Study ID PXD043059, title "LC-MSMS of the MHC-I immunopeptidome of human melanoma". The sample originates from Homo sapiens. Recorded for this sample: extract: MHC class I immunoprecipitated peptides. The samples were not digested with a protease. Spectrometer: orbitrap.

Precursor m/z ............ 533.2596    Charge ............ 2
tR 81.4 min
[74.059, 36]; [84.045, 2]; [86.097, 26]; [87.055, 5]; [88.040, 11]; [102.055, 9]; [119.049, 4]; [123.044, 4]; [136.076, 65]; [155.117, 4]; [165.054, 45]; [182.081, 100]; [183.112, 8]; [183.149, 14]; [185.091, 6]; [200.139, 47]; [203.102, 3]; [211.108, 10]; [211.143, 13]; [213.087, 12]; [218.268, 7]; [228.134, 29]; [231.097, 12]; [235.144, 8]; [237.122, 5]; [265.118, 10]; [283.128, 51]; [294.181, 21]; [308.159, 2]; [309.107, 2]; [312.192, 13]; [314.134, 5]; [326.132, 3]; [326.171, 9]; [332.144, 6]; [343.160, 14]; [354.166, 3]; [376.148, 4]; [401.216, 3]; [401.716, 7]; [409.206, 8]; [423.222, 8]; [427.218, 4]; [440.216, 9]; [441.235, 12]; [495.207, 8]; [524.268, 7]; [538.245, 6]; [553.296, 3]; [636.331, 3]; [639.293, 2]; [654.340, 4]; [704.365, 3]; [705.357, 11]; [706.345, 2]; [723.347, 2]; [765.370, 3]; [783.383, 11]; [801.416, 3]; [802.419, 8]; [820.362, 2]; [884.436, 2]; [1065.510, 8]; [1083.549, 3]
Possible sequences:
1) NLDPLTETY: 99%
Formula: C47H72N10O18
Mass error: +1.9 ppm
Cleavages seen: 7 of 8
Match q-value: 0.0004
Source protein: N-alpha-acetyltransferase 20 (NAA20, P61599)
Organism: Homo sapiens
Observed mass: 1064.505 Da
Order not fixed by the main ion series: N1-L2
Fragment assignments: 74.059: imm T, 84.045: imm E-H2O, 86.097: imm L/I, 87.055: a1+, 88.040: imm D, 102.055: imm E, 136.076: imm Y, 182.081: y1+, 183.149: internal PL-CO, 185.091: internal DP-CO, 200.139: a2+, 203.102: internal TE-CO, 211.108: b2-NH3+, 211.143: internal PL, 213.087: internal DP, 228.134: b2+, 231.097: internal TE, 265.118: y2-H2O+, 283.128: y2+, 294.181: internal PLT-H2O, 312.192: internal PLT, 314.134: internal TET-H2O, 326.132: b3-NH3+, 326.171: internal LDP, 332.144: internal TET, 343.160: b3+, 427.218: internal DPLT, 440.216: b4+, 441.235: internal PLTE, 495.207: y4-H2O+, 553.296: b5+, 636.331: b6-H2O+, 654.340: b6+, 723.347: y6+, 765.370: b7-H2O+, 783.383: b7+, 820.362: y7-H2O+, 884.436: b8+, 1065.510: p+